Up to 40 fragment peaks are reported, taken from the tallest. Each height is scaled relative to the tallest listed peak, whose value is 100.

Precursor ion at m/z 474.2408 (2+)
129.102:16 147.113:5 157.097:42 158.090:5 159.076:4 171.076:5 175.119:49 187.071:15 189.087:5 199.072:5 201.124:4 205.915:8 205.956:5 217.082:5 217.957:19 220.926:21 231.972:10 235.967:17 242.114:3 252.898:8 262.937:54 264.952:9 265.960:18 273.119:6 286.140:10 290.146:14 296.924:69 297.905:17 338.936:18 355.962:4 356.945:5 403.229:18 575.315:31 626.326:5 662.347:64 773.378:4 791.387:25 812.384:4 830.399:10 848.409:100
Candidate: VGESTAIDR
How sure: strong, 90%
Modifications: none | Elemental formula: C38H66N12O16 | Bonds covered: 7 of 8 | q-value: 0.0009 | Observed mass: 946.467 Da | Order not shown by the fragments: T5-A6
Matched peaks:
a2	129.10
b2	157.10
y1-NH3	158.09
internal GE-CO	159.08
internal ST-H2O	171.08
y1	175.12
internal GE	187.07
internal ST	189.09
internal ES-H2O	199.07
internal ES	217.08
y2-NH3	273.12
b3	286.14
y2	290.15
y3	403.23
y5	575.32
y6	662.35
y7	791.39
y8-H2O	830.40
y8	848.41

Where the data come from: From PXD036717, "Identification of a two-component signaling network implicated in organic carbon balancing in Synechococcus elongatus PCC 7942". Material from Synechococcus elongatus PCC 7942 = FACHB-805 was analysed. Sample conditions: strain: PCC 7942; material: cells; genotype: sucrose export strain (CscB-SPS); extract: streptavidin-enriched biotinylated proteins; comparison: ManS-APEX2 bait versus parent strain without fusion. The digestion used trypsin. Which instrument? Q Exactive. The peak lists were processed by MaxQuant, which moves fragments of known charge to their 1+ m/z.